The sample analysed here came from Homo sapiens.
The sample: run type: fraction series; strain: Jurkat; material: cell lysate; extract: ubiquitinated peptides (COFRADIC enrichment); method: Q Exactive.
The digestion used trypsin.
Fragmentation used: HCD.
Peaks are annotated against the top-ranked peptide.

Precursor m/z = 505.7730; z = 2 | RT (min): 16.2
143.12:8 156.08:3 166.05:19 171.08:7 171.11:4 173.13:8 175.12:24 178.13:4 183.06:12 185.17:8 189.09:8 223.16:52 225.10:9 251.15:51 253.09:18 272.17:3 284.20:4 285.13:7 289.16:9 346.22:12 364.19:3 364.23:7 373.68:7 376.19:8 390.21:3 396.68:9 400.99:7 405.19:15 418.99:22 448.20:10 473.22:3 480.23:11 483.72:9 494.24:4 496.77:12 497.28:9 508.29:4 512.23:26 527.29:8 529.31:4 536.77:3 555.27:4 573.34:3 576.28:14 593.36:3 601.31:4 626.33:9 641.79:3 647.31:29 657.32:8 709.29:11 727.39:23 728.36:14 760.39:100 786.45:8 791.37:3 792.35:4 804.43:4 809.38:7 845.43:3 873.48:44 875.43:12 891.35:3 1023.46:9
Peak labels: 175.12 [y1], 289.16 [y2], 576.28 [y5], 647.31 [y6], 760.39 [y7], 873.48 [y8], 251.15 [b2], 364.23 [b3], 346.22 [b3-18], 223.16 [a2], 496.77 [prec-18^2]
Top candidate: HLLAASQ[Deamidated]NR
Confidence: fairly high, 85%
Competing matches: HLLAASQN[Deamidated]R, very low, 10%
Elemental formula: C42H71N15O14
Monoisotopic mass: 1009.5305 Da
Precursor error: +0.9 ppm
Bond coverage: 6 of 8
Species: Homo sapiens
Neutral mass: 1009.531 Da
Order taken from the database: A5-Q7